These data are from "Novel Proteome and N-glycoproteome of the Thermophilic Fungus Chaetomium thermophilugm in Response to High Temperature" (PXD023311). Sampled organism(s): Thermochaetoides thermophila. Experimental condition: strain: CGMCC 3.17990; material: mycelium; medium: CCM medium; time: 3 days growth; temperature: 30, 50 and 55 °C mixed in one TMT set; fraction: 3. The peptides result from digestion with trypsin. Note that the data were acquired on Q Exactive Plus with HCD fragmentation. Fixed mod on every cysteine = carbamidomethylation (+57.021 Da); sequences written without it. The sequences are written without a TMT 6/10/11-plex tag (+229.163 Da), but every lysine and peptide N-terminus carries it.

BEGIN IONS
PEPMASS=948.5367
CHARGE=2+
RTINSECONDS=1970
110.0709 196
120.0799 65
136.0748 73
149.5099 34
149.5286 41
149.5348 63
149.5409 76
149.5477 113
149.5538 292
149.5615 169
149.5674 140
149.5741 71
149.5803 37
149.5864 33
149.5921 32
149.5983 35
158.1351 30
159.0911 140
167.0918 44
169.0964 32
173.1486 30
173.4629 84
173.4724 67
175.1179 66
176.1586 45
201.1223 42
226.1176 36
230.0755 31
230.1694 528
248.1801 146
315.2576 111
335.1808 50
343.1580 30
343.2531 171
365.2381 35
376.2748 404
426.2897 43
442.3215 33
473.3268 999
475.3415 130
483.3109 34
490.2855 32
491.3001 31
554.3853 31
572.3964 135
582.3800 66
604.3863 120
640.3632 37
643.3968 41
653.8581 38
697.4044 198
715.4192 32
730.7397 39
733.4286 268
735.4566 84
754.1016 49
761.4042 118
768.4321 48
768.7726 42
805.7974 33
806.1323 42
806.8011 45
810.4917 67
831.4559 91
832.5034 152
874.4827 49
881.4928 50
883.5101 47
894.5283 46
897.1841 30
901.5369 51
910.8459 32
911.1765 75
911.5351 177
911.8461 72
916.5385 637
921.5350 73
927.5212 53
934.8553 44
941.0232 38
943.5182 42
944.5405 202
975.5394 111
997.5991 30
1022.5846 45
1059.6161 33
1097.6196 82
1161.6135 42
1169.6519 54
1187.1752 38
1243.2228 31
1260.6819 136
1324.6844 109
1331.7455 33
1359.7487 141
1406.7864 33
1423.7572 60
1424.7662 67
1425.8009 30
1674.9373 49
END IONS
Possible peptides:
  LM[Oxidation]GVDLTWYVPK (0.99)
Modified residues: oxidation on M2 | Molecular formula: C84[13C]8H144N16[15N]2O22S | Theoretical neutral mass: 1895.0632 Da | Mass error: -2.3 ppm | Bond coverage: 9 of 11 | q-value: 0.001 | Source protein: Trehalose synthase-like protein (CTHT_0019540, G0S338) | Taxon: Chaetomium thermophilum | Residues whose order the peaks leave open: G3-D5
Peak annotations:
* 473.3268 = y2
* 916.5385 = precursor-CH4SO(2+)
* 230.1694 = whole tag
* 376.2748 = y1
* 697.4044 = b5-CH4SO
* 911.5351 = b7-CH4SO
* 343.2531 = b1
* 1359.7487 = b10-CH4SO
* 159.0911 = imm(W)
* 1260.6819 = b9-CH4SO
* 572.3964 = y3
* 761.4042 = b5
* 975.5394 = b7
* 315.2576 = a1
* 1324.6844 = b9
* 735.4566 = y4
* 1097.6196 = b8-CH4SO
* 136.0748 = imm(Y)
* 921.5350 = y5
* 810.4917 = b6-CH4SO
* 1424.7662 = b10 iso1
* 582.3800 = b4-CH4SO
* 1423.7572 = b10
* 874.4827 = b6
* 1022.5846 = y6
* 426.2897 = b2-CH4SO
* 1161.6135 = b8
* 483.3109 = b3-CH4SO
* 1406.7864 = y10
* 1331.7455 = y9-H2O
* 490.2855 = b2
* 554.3853 = y3-H2O